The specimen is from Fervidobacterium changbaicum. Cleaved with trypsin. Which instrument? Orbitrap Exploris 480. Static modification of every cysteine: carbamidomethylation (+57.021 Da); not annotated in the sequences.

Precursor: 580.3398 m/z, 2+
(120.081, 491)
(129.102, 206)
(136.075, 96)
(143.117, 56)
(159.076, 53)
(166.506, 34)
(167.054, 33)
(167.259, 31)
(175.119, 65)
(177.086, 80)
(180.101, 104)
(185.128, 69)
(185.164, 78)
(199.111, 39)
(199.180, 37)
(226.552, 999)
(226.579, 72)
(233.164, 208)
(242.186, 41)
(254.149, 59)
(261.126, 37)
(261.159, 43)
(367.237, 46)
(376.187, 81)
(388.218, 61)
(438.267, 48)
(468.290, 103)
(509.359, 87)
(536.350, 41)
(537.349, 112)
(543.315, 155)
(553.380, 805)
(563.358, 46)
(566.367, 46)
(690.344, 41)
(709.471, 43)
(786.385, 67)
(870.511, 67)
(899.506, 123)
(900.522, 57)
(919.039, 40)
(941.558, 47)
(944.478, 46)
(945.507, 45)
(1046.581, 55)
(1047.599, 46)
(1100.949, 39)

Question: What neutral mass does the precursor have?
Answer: 1158.665 Da; that is (m/z − 1.00728) times 2.

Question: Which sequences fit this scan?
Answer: {"IFDLKPGVLAS": "very high, 99%"}

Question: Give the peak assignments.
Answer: 120.08 -> imm(F), 159.08 -> y2-H2O+, 177.09 -> y2+, 233.16 -> a2+, 254.15 -> internal-PGV, 261.16 -> b2+, 376.19 -> b3+, 438.27 -> internal-PGVLA, 543.32 -> y6+, 870.51 -> b8+, 899.51 -> y9+, 1046.58 -> y10+

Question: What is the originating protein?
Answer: Glycoside hydrolase family 65 protein (CBS1_05475, A0AAE5XAZ7), residues 172 to 182.